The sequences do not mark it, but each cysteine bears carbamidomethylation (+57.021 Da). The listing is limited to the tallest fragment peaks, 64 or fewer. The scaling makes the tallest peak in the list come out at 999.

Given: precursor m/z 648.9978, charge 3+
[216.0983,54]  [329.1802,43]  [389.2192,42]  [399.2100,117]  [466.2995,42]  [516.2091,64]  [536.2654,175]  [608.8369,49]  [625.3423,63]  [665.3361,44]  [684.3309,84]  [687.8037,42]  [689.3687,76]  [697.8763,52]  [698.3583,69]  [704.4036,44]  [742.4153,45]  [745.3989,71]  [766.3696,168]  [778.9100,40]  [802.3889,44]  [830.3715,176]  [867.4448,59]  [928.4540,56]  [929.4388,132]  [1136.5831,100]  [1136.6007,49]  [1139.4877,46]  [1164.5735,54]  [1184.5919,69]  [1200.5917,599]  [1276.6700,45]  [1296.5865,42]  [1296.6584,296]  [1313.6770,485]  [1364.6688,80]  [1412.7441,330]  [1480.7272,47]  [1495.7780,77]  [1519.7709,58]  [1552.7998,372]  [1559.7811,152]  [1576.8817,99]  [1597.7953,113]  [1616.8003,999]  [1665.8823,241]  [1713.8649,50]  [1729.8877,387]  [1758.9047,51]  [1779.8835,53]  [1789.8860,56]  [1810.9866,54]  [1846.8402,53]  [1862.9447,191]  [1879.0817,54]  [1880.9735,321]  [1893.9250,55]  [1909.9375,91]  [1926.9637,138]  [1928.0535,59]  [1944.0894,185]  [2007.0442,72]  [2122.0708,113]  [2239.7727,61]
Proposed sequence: TNLGM(ox)VLGTLVM(ox)FHHSR (99%)
Error: +0.3 ppm
Cleavages seen: 10 of 16
Source protein: Paladin (Pald1, P70261)
Location: 322-338
Organism: Mus musculus
Observed mass: 1943.972 Da
Explained peaks: 399.21 (y3), 536.27 (y4), 830.37 (y6), 929.44 (y7), 1200.59 (y10), 1313.68 (y11), 1412.74 (y12), 1559.78 (y13), 1616.80 (y14), 1729.89 (y15), 216.10 (b2), 329.18 (b3), 766.37 (y6-CH4SO), 1136.60 (y10-CH4SO), 1296.66 (y11-NH3), 697.88 (y12-H2O^2), 698.36 (y12-NH3^2), 1495.78 (y13-CH4SO), 1552.80 (y14-CH4SO), 1665.88 (y15-CH4SO), 516.21 (b5-NH3)

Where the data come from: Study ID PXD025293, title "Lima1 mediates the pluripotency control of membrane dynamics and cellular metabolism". Sample organism: Mus musculus. The study examines the role of Lima1 in mouse embryos and pluripotent stem cells, including its control by the naive pluripotency circuit and its function in membrane blebbing and mitochondrial energetics. This proteomics dataset identifies potential Lima1 interactors by proximity-dependent biotinylation followed by enrichment of biotinylated peptides. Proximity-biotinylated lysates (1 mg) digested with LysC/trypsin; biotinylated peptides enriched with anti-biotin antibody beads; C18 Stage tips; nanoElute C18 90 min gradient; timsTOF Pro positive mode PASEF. Recorded for this sample: treatment: proximity-dependent biotinylation of Lima1 interactors; extract: anti-biotin antibody enrichment of biotinylated peptides. Proteins were proteolysed with trypsin. The spectra were recorded on timsTOF Pro. Where isotope peaks gave a fragment's charge, it was converted to its singly charged m/z.